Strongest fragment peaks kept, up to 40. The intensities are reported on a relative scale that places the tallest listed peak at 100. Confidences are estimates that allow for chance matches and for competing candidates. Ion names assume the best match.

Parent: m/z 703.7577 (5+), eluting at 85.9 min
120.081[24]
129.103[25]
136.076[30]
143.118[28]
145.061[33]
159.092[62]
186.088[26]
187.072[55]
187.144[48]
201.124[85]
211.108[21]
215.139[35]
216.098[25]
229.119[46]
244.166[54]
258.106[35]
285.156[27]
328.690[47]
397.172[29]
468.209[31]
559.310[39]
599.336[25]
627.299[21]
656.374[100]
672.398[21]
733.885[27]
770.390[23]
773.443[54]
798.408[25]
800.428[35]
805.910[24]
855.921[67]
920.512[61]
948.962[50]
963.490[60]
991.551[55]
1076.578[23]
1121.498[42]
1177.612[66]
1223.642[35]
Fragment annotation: 559.310 (y5) | 656.374 (y6 +P) | 328.690 (y6 2+) | 215.139 (b2 +TL) | 187.144 (a2)
Rank 1: TLLASVGASC[Carbamidomethyl]HSNHEDRPSPVLLSC[Carbamidomethyl]GIPVDVAR
How sure: 0.60
Precursor neutral mass: 3513.752 Da
Further peaks fit a co-eluting peptide: EVGEAFTILSDPK (2+), giving 229.119 (b2) | 244.166 (y2) | 773.443 (y7) | 920.512 (y8) | 991.551 (y9) | 1177.612 (y11)

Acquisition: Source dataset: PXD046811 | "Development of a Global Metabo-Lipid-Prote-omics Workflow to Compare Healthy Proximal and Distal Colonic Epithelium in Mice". The biological source of the sample is Mus musculus. Sample details: genotype: wild type; health: healthy. Digestion protease: trypsin. MS instrument: Q Exactive HF-X | fragmentation: HCD.